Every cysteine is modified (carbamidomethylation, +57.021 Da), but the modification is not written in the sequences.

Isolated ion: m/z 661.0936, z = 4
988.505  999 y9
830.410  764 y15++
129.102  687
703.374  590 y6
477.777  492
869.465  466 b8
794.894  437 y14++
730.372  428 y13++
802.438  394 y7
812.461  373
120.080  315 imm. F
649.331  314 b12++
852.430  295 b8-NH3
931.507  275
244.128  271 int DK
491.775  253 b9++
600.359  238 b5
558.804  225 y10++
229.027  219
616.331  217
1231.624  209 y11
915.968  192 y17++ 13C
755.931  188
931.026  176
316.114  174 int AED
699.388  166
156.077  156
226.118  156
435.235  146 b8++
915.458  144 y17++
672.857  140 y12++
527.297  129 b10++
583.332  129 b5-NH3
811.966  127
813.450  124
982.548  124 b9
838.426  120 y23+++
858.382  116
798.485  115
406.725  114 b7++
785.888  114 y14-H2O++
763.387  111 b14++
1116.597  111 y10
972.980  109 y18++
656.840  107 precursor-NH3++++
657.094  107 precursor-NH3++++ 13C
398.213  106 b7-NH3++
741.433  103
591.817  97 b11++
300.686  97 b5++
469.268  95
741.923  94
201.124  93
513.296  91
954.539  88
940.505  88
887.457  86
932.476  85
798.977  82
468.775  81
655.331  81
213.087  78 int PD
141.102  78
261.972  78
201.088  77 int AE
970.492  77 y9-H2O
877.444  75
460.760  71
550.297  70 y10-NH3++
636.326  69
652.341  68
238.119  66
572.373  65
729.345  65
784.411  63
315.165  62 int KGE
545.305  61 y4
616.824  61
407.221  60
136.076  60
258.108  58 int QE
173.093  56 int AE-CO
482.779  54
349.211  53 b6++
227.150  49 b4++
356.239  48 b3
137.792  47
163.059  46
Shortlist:
  KARPFPDGLAEDIDKGEVSARQEL (0.99)
PTMs: none; Formula: C114H185N33O39; Calculated mass: 2640.3507 Da; Error: -2.1 ppm; Explained intensity: 62%; From protein: Elongation factor 2 (EEF2, P13639); Residues: 605-628; Organism: Homo sapiens

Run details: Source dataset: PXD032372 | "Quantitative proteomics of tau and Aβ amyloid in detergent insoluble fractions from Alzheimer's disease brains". Sample source (organism): Homo sapiens. Digest: Lys-N. The instrument was Orbitrap Eclipse, and the fragmentation method was HCD.